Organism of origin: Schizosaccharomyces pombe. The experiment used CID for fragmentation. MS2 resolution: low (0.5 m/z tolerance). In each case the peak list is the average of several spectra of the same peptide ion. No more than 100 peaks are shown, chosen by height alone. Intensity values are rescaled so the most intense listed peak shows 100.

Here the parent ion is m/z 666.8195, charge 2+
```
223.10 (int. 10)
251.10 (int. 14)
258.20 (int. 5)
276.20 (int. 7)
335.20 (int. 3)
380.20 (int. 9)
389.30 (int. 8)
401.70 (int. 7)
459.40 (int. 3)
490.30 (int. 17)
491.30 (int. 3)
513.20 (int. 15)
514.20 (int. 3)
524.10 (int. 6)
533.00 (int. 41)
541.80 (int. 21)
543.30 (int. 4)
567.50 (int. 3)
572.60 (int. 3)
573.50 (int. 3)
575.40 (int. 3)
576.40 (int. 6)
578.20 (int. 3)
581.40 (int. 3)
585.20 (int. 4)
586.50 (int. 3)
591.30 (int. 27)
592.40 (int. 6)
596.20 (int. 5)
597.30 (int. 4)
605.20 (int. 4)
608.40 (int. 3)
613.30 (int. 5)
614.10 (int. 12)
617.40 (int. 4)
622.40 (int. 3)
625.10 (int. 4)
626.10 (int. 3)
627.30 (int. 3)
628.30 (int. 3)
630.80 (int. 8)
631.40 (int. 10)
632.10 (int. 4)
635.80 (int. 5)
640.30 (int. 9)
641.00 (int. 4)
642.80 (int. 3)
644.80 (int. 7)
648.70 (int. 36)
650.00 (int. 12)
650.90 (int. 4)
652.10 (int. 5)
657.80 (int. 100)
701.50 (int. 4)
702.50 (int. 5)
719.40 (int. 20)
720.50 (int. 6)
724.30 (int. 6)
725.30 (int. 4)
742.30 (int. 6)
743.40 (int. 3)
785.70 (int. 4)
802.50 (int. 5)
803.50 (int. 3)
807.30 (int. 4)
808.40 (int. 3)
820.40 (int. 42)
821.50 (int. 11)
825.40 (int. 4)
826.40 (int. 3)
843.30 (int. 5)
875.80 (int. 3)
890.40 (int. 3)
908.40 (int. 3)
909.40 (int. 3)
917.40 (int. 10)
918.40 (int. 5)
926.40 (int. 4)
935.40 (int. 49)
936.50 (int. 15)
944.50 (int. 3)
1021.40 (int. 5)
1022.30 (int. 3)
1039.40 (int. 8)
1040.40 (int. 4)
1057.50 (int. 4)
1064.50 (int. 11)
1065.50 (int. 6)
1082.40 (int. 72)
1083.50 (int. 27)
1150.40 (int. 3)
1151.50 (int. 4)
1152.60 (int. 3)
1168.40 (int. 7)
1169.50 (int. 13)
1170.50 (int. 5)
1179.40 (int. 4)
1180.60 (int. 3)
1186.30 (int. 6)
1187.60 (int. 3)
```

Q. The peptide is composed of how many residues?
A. Peptide length = 11 residues.

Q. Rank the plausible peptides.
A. YSFDTQTTIEK
Probability: 99%

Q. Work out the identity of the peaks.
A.
m/z 657.80: precursor-H2O^2
m/z 1082.40: y9
m/z 935.40: y8
m/z 820.40: y7
m/z 533.00: y9-H2O^2
m/z 591.30: y5
m/z 1083.50: y9+i
m/z 541.80: y9^2
m/z 719.40: y6
m/z 490.30: y4
m/z 513.20: b4
m/z 936.50: y8+i
m/z 251.10: b2
m/z 1169.50: y10
m/z 614.10: b5
m/z 821.50: y7+i
m/z 1064.50: y9-H2O
m/z 917.40: y8-H2O
m/z 223.10: a2
m/z 380.20: b3-H2O
m/z 389.30: y3
m/z 1039.40: b9-H2O
m/z 276.20: y2
m/z 1168.40: b10-H2O
m/z 724.30: b6-H2O
m/z 742.30: b6
m/z 720.50: y6+i
m/z 592.40: y5+i
m/z 596.20: b5-H2O
m/z 1170.50: y10+i
m/z 843.30: b7
m/z 1057.50: b9
m/z 825.40: b7-H2O
m/z 1151.50: y10-H2O
m/z 926.40: b8-H2O
m/z 944.50: b8
m/z 514.20: b4+i
m/z 491.30: y4+i
m/z 743.40: b6+i